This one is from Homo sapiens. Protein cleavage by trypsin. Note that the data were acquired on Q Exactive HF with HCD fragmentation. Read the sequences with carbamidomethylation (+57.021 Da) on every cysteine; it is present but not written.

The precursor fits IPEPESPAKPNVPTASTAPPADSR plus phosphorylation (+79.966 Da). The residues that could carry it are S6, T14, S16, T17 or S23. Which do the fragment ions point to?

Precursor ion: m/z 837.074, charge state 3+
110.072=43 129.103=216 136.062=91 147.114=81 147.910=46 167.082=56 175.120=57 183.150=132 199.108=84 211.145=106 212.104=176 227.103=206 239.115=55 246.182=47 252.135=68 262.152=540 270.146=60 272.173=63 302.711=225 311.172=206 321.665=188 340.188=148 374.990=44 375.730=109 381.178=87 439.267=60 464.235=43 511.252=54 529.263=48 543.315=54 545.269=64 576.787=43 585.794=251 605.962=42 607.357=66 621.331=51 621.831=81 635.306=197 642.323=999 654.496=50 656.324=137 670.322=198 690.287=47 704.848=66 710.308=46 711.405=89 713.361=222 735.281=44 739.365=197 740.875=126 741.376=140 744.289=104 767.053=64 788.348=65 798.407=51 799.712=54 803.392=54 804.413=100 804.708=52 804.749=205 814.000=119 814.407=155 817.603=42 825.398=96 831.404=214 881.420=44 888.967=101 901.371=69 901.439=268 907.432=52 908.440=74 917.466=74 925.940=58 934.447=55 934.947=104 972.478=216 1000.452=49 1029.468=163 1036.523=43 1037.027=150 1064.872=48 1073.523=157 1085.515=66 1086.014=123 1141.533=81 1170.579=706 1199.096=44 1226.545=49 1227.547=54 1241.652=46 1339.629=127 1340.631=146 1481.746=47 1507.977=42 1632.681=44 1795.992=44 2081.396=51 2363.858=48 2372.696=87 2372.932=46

S6 bears the modification, and the peptide is IPEPES[Phospho]PAKPNVPTASTAPPADSR. With the modification on S6 there is a fit to y12^2 at 585.794, b12^2 at 670.322 and y12 at 1170.579; with it on T14 there is not. When tested against y12^2 at 585.794, y9 at 901.439 and y12 at 1170.579, the placement at S6 holds and the placement at S16 does not. There is a fit between y12^2 at 585.794, y9 at 901.439 and y12 at 1170.579 and S6, and none between y12^2 at 585.794, y9 at 901.439 and y12 at 1170.579 and T17.

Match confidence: 99%
Fragment matches: [(175.120, "y1"), (183.150, "a2"), (199.108, "int PT"), (211.145, "b2"), (212.104, "int PN"), (227.103, "int PE"), (252.135, "int PTA-H2O"), (262.152, "y2"), (270.146, "int PTA"), (311.172, "int PNV"), (321.665, "y6^2"), (340.188, "b3"), (381.178, "int PPAD"), (439.267, "int KPNV"), (529.263, "int PTASTA"), (545.269, "y5"), (576.787, "y12-H2O^2"), (585.794, "y12^2"), (607.357, "int PAKPNV"), (621.331, "b12-H3PO4^2"), (635.306, "b6-H3PO4"), (642.323, "y6"), (670.322, "b12^2"), (690.287, "int PES[Phospho]PAK"), (713.361, "y7"), (740.875, "y15^2"), (741.376, "y15^2 M+1"), (803.392, "b8-H3PO4"), (804.413, "prec-H3PO4^3"), (804.749, "prec-H3PO4^3 M+1"), (814.407, "y8"), (831.404, "prec-NH3^3"), (888.967, "y18^2"), (901.371, "b8"), (901.439, "y9"), (925.940, "b18-NH3^2"), (934.447, "b18^2"), (934.947, "b18^2 M+1"), (972.478, "y10"), (1029.468, "b9"), (1036.523, "y21-H3PO4^2"), (1073.523, "y11"), (1085.515, "y21^2"), (1086.014, "y21^2 M+1"), (1141.533, "y22-NH3^2"), (1170.579, "y12"), (1241.652, "b12-H3PO4"), (1339.629, "b12"), (1340.631, "b12 M+1")]